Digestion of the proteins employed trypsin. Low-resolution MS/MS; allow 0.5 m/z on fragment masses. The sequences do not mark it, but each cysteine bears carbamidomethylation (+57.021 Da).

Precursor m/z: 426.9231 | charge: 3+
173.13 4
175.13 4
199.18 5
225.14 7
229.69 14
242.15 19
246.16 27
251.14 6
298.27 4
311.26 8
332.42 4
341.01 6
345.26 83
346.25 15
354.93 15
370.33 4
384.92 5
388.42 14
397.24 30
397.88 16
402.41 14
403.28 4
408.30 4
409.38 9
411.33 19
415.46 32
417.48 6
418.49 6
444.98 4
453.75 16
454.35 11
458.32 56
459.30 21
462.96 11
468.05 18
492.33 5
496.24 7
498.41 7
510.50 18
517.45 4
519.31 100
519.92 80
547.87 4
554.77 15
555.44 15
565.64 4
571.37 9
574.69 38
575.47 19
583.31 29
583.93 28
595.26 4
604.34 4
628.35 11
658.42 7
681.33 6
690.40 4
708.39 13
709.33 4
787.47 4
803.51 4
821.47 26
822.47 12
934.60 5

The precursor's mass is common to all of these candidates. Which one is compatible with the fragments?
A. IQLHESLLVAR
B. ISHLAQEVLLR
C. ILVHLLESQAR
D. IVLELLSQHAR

Option A. Series b and y, matched ions: 22 for A, 4 for B, 9 for C and 5 for D.

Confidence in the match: 0.99
Matched peaks: y(3)++ (173.13) | y(1) (175.13) | b(2)-NH3 (225.14) | y(4)++ (229.69) | b(2) (242.15) | y(2) (246.16) | b(5)++ (311.26) | y(3) (345.26) | b(6)++ (354.93) | b(7)-H2O++ (402.41) | b(7)++ (411.33) | y(8)-H2O++ (453.75) | y(4) (458.32) | y(4) isotope (459.30) | y(8)++ (462.96) | b(8)++ (468.05) | b(4) (492.33) | y(9)-H2O++ (510.50) | b(9)++ (517.45) | y(9)++ (519.31) | y(5) (571.37) | y(10)++ (583.31) | b(5)-NH3 (604.34) | y(6) (658.42) | b(6)-H2O (690.40) | b(6) (708.39) | b(6) isotope (709.33) | y(7) (787.47) | b(7) (821.47) | b(7) isotope (822.47) | b(8) (934.60)